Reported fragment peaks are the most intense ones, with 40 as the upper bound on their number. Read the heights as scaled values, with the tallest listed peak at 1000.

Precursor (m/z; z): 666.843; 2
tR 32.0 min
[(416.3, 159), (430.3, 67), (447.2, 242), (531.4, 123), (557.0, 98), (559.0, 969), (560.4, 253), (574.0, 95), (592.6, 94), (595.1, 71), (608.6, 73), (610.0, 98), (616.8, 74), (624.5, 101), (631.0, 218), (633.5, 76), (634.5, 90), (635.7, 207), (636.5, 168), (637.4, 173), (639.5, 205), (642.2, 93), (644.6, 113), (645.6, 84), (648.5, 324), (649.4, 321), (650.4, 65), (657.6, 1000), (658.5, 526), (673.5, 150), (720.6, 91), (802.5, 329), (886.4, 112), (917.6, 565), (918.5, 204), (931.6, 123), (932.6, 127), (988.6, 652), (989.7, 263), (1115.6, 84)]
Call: SEKADELINSAR
Assignment confidence: confident, 99%
Other contenders: nothing close
Modifications: none | Chemical formula: C54H93N17O22 | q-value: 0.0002 | Source protein: Uncharacterized protein (NWMN_2269, A0A0H3KA77) | Protein positions: 277-288 | Order not fixed by the main ion series: S1-E2, N9-R12
Identified fragments: b4 416.3, y4-NH3 430.3, y4 447.2, b5 531.4, y10++ 559.0, y5 560.4, precursor-H2O++ 657.6, y6 673.5, y7 802.5, b8 886.4, y8 917.6, y8 M+1 918.5, y9 988.6, y9 M+1 989.7

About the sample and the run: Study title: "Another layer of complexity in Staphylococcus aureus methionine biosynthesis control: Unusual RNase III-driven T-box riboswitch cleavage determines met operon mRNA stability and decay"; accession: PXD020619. organism=Staphylococcus aureus subsp. aureus str. Newman. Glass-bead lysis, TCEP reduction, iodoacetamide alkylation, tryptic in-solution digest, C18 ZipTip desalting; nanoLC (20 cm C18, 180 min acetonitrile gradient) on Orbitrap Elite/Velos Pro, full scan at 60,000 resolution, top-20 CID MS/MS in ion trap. Sample conditions: strain: Newman; material: cells; medium: chemically defined medium without methionine; treatment: methionine addition after methionine deprivation; dose: 10 mM methionine; time: 60 min after methionine addition; method: Orbitrap Elite, label-free. Enzyme: trypsin. Fragmentation: CID. Fragment tolerance: 0.5 m/z.